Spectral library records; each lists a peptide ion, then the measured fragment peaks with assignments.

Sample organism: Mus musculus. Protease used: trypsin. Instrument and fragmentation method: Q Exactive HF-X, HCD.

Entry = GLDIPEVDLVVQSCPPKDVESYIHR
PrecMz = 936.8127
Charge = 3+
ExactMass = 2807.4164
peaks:
195.114(2) (internal PP)
197.129(6)
198.087(2)
199.072(3)
199.108(9) (internal PE-CO)
199.181(4)
201.123(29)
227.102(18) (internal PE)
233.165(11)
261.160(9)
286.139(100) (b3)
326.170(12) (internal DIP)
328.188(5) (internal VDL)
357.252(6)
371.229(20) (a4)
399.226(5) (b4)
425.263(3) (y3)
427.256(4) (internal VDLV)
441.196(15) (internal PEVD)
485.282(4)
487.268(3)
526.287(3)
533.306(3)
554.282(17) (internal PEVDL)
555.298(4)
561.308(7)
586.326(5)
629.374(20)
653.354(17) (internal PEVDLV)
670.854(8) (y11++)
675.361(7) (y5)
714.389(4)
744.376(4)
752.422(7)
775.398(4)
776.404(6)
784.400(7)
804.075(17)
804.407(30) (y6)
879.434(12) (y15++)
880.462(10)
929.475(15)
931.476(17)
1004.512(12)
1043.025(19) (y18++)
1092.566(14) (y19++)
1148.527(10)
1156.570(13)
1157.107(10)
1196.601(14) (y21-H2O++)
1205.613(91) (y21++)
1213.765(17)
1312.822(7)
1340.694(31) (y11)
1443.702(9) (y12)
1530.715(16) (y13)
1531.744(11)
1625.845(9)
1641.782(6) (y14-NH3)
1658.786(12) (y14)
1757.877(13) (y15)
1857.930(5)
2237.063(4)
Estimated probability: 99%

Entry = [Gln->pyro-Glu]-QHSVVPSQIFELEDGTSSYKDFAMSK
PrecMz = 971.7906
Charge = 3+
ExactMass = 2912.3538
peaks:
221.104(12) (a2)
227.176(14)
234.145(12) (y2)
244.166(15)
249.098(32) (b2)
298.213(12)
313.151(22) (internal PSQ)
318.119(19) (b3-H2O)
336.130(44) (b3)
365.184(9) (y3)
389.193(21)
407.204(39) (a4)
417.188(59) (b4-H2O)
426.234(17) (internal PSQI)
435.199(100) (b4)
506.273(19) (a5)
516.256(6) (b5-H2O)
534.268(52) (b5)
573.304(10) (internal PSQIF)
583.291(13) (y5)
661.312(4) (y12++)
684.335(3)
685.326(2)
698.317(7) (y6)
702.345(15) (internal PSQIFE)
761.360(3)
783.337(3) (y14++)
786.426(2)
787.438(4)
815.429(7)
826.414(8) (y7)
839.887(4) (y15++)
843.429(5)
846.412(5) (b8)
940.438(8)
959.484(8)
969.447(9)
1023.807(14)
1072.825(18)
1096.504(26)
1139.520(32)
1143.573(35)
1190.563(75) (y21++)
1219.568(16)
1240.092(14) (y22++)
1321.612(21) (y12)
1350.169(4)
1350.678(9)
1401.630(3)
1419.615(3) (y13-NH3)
1436.637(15) (y13)
1545.704(2)
1547.690(5)
1565.680(14) (y14)
1678.771(13) (y15)
1789.795(3) (y16-H2O)
1797.830(4)
1798.808(4)
1807.825(8)
1944.873(2)
1954.889(11) (y17)
2015.899(3)
2067.951(3) (y18)
2146.930(2)
Estimated probability: 99%